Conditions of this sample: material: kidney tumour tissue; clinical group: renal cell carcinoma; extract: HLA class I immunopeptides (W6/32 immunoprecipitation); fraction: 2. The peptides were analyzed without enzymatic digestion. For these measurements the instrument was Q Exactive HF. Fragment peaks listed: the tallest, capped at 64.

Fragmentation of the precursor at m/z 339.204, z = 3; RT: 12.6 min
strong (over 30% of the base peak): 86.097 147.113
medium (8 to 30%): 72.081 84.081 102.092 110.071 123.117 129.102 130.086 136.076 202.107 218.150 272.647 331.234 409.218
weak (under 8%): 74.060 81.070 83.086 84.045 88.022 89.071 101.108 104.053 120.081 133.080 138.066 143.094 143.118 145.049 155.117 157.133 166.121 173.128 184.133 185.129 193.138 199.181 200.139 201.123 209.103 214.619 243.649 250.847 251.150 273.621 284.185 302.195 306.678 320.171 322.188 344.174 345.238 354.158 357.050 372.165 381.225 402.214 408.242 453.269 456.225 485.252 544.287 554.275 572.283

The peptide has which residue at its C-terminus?
K = lysine.

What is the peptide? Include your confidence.
SLHAYIIAK [0.95]

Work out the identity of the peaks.
y1²⁺ (74.060), immonium K-NH3 (84.081), immonium L/I (86.097), immonium K (101.108), immonium H (110.071), y1-H2O (129.102), y1-NH3 (130.086), immonium Y (136.076), y1 (147.113), internal IA-CO (157.133), y3²⁺ (166.121), a2 (173.128), internal IA (185.129), y2-H2O (200.139), b2 (201.123), internal HA (209.103), y2 (218.150), internal LH (251.150), b3-H2O (320.171), internal LHA (322.188), y3 (331.234), internal HAY (372.165), a4 (381.225), y7²⁺ (408.242), b4 (409.218), internal LHAY (485.252), a5 (544.287), b5-H2O (554.275), b5 (572.283)

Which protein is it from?
Receptor-type tyrosine-protein phosphatase C (PTPRC, P08575), residues 458 to 466.

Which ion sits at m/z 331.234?
The peak at m/z 331.234 is the ion y3, which here means the last 3 residues (IAK), charge 1+.

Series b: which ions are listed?
b2, b4 and b5.